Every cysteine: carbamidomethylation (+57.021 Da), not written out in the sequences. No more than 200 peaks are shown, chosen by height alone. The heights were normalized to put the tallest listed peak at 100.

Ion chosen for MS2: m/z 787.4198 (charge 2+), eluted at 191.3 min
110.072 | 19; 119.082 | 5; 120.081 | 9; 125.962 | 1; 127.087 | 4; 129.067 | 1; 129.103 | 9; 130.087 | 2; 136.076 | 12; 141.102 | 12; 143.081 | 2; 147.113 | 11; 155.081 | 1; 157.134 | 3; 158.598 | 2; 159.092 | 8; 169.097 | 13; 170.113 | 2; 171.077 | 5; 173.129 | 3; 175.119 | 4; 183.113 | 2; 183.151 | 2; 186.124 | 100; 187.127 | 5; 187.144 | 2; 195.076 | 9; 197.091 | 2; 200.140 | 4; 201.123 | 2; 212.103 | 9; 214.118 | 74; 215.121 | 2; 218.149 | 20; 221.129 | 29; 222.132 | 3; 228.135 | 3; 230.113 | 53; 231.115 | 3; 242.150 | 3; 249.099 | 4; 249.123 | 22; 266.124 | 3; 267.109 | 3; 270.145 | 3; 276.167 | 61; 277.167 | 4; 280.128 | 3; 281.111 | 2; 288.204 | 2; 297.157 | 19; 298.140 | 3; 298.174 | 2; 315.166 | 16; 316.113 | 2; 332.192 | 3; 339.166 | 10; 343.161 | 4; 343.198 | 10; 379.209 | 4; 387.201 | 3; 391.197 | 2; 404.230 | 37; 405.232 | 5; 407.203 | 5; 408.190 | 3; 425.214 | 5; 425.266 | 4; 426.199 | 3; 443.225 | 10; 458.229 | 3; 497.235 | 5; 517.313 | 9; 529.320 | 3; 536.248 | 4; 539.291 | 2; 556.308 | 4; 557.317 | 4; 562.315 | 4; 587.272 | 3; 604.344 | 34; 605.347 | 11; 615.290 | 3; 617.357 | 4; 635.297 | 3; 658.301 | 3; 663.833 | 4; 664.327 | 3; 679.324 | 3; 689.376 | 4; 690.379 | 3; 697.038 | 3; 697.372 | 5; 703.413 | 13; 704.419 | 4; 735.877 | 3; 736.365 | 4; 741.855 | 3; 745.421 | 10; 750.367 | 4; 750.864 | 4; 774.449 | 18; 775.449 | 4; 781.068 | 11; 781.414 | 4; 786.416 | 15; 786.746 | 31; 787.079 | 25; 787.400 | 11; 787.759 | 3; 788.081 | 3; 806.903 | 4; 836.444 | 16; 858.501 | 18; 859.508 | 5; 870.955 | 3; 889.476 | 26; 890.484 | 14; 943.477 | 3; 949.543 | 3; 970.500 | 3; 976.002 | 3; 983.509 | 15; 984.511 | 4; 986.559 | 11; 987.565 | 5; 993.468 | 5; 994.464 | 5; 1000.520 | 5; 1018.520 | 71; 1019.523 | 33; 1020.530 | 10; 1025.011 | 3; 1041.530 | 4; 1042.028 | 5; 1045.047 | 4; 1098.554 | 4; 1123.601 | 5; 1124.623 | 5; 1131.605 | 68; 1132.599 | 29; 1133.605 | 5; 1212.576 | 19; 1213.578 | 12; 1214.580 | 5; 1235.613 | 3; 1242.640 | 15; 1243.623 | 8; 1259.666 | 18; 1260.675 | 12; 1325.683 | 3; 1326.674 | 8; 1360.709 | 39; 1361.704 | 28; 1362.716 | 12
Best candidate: NVTQIEDAVSLWAK
Confidence: confident, 99%
Next best: none close
Mods: none | Formula: C70H112N18O23 | Precursor mass error: +6.5 ppm | Matched intensity: 57% | Protein: Splicing factor 3A subunit 3 (SF3A3, Q12874) | Protein's organism: Homo sapiens
Fragment assignments: 147.113 [y1] | 218.149 [y2] | 404.230 [y3] | 517.313 [y4] | 604.344 [y5] | 703.413 [y6] | 774.449 [y7] | 889.476 [y8] | 1018.520 [y9] | 1131.605 [y10] | 1259.666 [y11] | 1360.709 [y12] | 214.118 [b2] | 315.166 [b3] | 443.225 [b4] | 556.308 [b5] | 129.103 [y1-H2O] | 130.087 [y1-NH3] | 200.140 [y2-H2O] | 201.123 [y2-NH3] | 387.201 [y3-NH3] | 1242.640 [y11-NH3] | 197.091 [b2-NH3] | 297.157 [b3-H2O] | 298.140 [b3-NH3] | 425.214 [b4-H2O] | 426.199 [b4-NH3] | 186.124 [a2] | 212.103 [internal-TQ-H2O] | 230.113 [internal-TQ] | 242.150 [internal-QI] | 316.113 [internal-EDA] | 343.198 [internal-TQI] | 159.092 [imm W] | 187.127 [a2 isotope] | 215.121 [b2 isotope] | 231.115 [internal-TQ isotope] | 405.232 [y3 isotope] | 605.347 [y5 isotope] | 704.419 [y6 isotope] | 775.449 [y7 isotope] | 890.484 [y8 isotope] | 1019.523 [y9 isotope] | 1020.530 [y9 2nd isotope] | 1132.599 [y10 isotope] | 1133.605 [y10 2nd isotope] | 1260.675 [y11 isotope] | 1361.704 [y12 isotope] | 1362.716 [y12 2nd isotope]

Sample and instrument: The sample was prepared from Homo sapiens. Sample details: material: peripheral blood mononuclear cell nuclear extract; treatment: none (nuclear proteome); extract: nuclear extract, FASP digest; method: label-free, SAX fractionation; fraction: SAX pH 4. Fragmented by HCD.